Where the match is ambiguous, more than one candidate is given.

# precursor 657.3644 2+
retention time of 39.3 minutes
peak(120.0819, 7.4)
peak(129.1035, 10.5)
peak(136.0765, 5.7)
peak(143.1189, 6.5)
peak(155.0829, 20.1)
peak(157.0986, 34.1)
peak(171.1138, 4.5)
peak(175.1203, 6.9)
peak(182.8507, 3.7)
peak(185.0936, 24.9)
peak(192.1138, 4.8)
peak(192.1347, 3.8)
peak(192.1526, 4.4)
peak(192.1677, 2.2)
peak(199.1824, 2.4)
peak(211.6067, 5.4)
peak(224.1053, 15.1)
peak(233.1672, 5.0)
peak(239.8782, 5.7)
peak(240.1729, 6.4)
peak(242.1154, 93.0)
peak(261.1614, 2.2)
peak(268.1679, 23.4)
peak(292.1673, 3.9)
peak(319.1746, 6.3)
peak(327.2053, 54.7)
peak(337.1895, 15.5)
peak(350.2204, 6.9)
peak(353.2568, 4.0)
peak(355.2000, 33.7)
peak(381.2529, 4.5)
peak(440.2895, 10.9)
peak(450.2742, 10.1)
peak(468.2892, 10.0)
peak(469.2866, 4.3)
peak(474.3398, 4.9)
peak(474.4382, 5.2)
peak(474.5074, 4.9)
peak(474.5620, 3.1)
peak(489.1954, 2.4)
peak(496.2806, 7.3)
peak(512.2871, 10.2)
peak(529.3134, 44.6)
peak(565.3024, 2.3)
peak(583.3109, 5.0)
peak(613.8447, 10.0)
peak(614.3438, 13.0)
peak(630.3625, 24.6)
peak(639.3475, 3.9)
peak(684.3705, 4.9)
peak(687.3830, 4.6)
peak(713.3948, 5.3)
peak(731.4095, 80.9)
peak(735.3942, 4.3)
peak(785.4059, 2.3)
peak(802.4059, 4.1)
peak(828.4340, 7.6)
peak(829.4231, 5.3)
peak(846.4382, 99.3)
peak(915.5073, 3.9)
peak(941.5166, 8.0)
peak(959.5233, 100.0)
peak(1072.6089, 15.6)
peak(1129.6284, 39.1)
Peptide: SPGLLDTTPIRGS, very strong, 99%
Calculated mass: 1312.6987 Da
Error: +11.8 ppm
Share of listed intensity explained: 85%
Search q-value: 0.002
From protein: Structure-specific endonuclease subunit SLX4 (SLX4, Q8IY92)
Residues: 1469-1481
Precursor neutral mass: 1312.714 Da
Peptide ends: one end was not made by the enzyme
Fragment assignments: y9 at 959.5233, y8 at 846.4382, b3 at 242.1154, y7 at 731.4095, a4 at 327.2053, y5 at 529.3134, y11 at 1129.6284, a2 at 157.0986, b4 at 355.2000, b2 at 185.0936, y6 at 630.3625, int PGL at 268.1679, int PG at 155.0829, y10 at 1072.6089, b4-H2O at 337.1895, b3-H2O at 224.1053, y12++ 13C at 614.3438, a5 at 440.2895, y5-NH3 at 512.2871, b5-H2O at 450.2742, b5 at 468.2892, y12++ at 613.8447, y9-H2O at 941.5166, y8-H2O at 828.4340, int PGLLD at 496.2806, int GL-CO at 143.1189, y3 at 319.1746, y7-H2O at 713.3948, b6 at 583.3109, int PGLL at 381.2529, int GL at 171.1138, b8 at 785.4059, b6-H2O at 565.3024

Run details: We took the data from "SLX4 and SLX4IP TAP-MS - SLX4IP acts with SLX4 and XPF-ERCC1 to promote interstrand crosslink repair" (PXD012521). The sample comes from Homo sapiens. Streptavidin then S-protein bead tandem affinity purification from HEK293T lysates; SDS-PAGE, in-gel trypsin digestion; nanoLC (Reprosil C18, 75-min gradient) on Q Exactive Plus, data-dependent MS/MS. The sample: strain: HEK293T; material: cells; treatment: mitomycin C; dose: 100 ng/ml; time: 24 h; extract: tandem affinity purification (streptavidin and S-protein beads). Cleavage enzyme: trypsin. Peptide fragmentation: HCD.